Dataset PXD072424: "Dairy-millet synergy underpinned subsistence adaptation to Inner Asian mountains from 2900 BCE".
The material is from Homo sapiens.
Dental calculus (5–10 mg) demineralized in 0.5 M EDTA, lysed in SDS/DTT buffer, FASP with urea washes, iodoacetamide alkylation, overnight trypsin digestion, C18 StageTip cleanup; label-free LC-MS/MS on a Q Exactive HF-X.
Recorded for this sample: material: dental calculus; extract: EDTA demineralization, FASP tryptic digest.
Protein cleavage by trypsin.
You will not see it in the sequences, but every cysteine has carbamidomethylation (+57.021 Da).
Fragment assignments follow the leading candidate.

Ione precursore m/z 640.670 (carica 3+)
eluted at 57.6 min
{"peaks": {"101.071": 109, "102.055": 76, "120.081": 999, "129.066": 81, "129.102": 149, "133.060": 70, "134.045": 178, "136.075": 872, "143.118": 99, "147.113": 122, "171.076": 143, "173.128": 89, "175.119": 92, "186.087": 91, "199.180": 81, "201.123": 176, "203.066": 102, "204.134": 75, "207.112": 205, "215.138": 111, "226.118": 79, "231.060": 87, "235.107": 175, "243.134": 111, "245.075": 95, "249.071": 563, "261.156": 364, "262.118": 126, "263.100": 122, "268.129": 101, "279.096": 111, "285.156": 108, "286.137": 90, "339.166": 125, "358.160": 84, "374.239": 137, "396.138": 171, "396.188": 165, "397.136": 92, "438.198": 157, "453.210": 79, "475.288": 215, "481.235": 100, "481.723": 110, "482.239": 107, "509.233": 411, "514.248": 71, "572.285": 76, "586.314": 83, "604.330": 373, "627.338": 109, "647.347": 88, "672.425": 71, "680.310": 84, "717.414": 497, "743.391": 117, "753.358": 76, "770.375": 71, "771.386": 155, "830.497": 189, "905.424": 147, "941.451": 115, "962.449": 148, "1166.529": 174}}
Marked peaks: 101.071 is imm. Q, 102.055 is imm. E, 129.102 is a2, 136.075 is imm. Y, 147.113 is y1, 204.134 is y2, 261.156 is y3, 358.160 is internal LN[Deamidated]E, 374.239 is y4, 475.288 is y5, 514.248 is b5, 586.314 is y6-H2O, 604.330 is y6, 627.338 is b6, 717.414 is y7, 830.497 is y8, 905.424 is b8, 962.449 is b9
Proposed sequence: VGLN[Deamidated]ELYN[Deamidated]GQILETIGGK 0.90
Intensity explained: 36%; Protein: Periostin (POSTN, Q15063); Protein's organism: Homo sapiens; Stretches of unproven order: V1-E5, Y7-N8